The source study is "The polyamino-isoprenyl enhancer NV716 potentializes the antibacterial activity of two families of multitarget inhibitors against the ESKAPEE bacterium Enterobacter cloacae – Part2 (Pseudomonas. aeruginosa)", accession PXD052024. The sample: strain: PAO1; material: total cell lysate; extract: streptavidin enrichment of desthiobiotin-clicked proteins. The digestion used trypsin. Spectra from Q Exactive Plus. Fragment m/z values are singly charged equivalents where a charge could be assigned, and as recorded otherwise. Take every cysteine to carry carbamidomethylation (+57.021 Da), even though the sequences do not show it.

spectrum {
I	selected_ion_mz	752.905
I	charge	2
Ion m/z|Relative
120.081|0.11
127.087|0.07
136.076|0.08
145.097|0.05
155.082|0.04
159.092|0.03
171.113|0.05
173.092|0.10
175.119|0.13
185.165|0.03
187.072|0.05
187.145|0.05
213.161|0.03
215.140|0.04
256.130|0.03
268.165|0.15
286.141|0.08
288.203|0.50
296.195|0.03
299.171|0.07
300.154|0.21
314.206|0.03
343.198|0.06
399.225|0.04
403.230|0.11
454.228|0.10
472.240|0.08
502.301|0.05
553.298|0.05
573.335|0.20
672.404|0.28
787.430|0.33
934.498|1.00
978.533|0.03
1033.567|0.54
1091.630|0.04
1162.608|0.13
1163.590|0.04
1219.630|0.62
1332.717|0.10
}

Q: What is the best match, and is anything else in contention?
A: ATLGEVFDVAVDLR
Reliability: 99%
Close rivals: nothing close

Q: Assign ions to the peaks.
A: 175.119 = y1, 288.203 = y2, 403.230 = y3, 502.301 = y4, 573.335 = y5, 672.404 = y6, 787.430 = y7, 934.498 = y8, 1033.567 = y9, 1162.608 = y10, 1219.630 = y11, 1332.717 = y12, 173.092 = b2, 343.198 = b4, 472.240 = b5, 155.082 = b2-H2O, 268.165 = b3-H2O, 454.228 = b5-H2O, 553.298 = b6-H2O, 145.097 = a2, 171.113 = internal-LG, 187.072 = internal-GE, 187.145 = internal-TL-CO, 215.140 = internal-TL, 286.141 = internal-GEV, 300.154 = internal-LGE, 399.225 = internal-LGEV, 120.081 = immonium F